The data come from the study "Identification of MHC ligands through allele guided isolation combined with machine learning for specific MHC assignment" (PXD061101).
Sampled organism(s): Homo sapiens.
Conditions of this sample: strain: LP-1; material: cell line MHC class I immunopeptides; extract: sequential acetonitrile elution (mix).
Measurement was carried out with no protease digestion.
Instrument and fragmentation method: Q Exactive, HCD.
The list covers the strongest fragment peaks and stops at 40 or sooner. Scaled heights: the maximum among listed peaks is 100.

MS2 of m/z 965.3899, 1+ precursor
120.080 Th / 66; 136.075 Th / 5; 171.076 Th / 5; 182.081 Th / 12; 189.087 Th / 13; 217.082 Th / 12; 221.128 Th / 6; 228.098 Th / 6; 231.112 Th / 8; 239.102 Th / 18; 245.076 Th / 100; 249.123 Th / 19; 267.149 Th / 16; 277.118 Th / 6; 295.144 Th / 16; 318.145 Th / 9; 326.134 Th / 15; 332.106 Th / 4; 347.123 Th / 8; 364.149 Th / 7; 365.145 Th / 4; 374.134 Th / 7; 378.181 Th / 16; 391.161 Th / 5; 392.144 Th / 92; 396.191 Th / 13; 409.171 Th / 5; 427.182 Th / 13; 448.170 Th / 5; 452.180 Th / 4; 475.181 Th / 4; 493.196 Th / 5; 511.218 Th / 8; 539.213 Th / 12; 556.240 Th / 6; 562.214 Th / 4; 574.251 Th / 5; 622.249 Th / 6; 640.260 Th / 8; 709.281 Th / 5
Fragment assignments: b2 = 245.076, b3 = 392.144, immonium F = 120.080, int FT = 249.123, y2 = 239.102, int FF-CO = 267.149, int FFT-H2O = 378.181, int FF = 295.144, y3 = 326.134, y4 = 427.182, int FFT = 396.191, int TS = 189.087, b4 = 539.213, y1 = 182.081, a2 = 217.082, a4 = 511.218, b5 = 640.260, int FT-H2O = 231.112, a3 = 364.149, int EF = 277.118, b5-H2O = 622.249, y5-H2O = 556.240, int FT-CO = 221.128, y5 = 574.251, y4-H2O = 409.171, int TS-H2O = 171.076, immonium Y = 136.075, b6-H2O = 709.281
Best candidate: DEFFTSGY
How sure: confident, 99%
Alternatives: nothing close
Formula: C45H56N8O16
Mass error: +1.2 ppm
Protein: Serine/threonine-protein kinase PLK1 (PLK1, P53350)
Taxon: Homo sapiens
Measured neutral mass: 964.383 Da
Stretches of unproven order: D1-E2